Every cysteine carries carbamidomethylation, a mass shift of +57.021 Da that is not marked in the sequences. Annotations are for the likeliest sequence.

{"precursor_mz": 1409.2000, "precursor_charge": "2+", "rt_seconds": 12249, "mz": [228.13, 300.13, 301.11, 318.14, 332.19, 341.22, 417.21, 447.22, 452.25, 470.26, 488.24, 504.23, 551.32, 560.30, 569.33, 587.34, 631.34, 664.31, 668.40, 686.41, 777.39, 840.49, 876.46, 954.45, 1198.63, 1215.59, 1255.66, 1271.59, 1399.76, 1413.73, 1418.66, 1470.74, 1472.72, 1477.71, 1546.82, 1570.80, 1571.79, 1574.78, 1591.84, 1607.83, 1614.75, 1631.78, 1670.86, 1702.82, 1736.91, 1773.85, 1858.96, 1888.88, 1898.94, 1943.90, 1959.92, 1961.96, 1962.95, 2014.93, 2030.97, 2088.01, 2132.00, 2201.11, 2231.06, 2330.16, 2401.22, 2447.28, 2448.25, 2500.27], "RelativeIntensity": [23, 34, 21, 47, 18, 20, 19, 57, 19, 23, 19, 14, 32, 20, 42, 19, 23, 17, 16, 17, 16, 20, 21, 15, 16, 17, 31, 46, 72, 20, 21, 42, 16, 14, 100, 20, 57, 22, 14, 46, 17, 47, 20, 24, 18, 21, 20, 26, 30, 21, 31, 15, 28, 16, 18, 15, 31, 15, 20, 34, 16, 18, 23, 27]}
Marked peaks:
318.14  y(3) +QGN
417.21  y(4) +V
488.24  y(5) +A
1271.59  y(12)
1418.66  y(13) +F
1574.78  y(14) +R
1631.78  y(15) +G
1702.82  y(16) +A
1773.85  y(17) +A
1888.88  y(18) +D
1959.92  y(19) +A
2030.97  y(20) +A
2132.00  y(21) +T
2231.06  y(22) +V
587.34  b(6)
686.41  b(7) +V
1399.76  b(15)
1546.82  b(16) +F
1858.96  b(19) +PSQ
2088.01  b(21) +ND
2201.11  b(22) +L
2330.16  b(23) +E
2401.22  b(24) +A
2500.27  b(25) +V
300.13  y(3)-H2O
301.11  y(3)-NH3
1614.75  y(15)-NH3
470.26  b(5)-H2O
569.33  b(6)-H2O
668.40  b(7)-H2O
840.49  b(9)-H2O
228.13  VQ internal
Likeliest peptide: SVVTTVVTAADAAGRFPSQNDLEAVQGN
Est. probability: 99%
PTMs: none
Molecular formula: C119H193N35O44
Precursor error: -3.1 ppm
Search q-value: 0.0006
Termini: one end was not made by the enzyme
Order taken from the database: S1-V6, P17-Q19, N20-D21, Q26-N28

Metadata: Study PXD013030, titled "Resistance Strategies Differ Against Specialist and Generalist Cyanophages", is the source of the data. The protease used was trypsin. How were the spectra acquired? On Q Exactive, using HCD.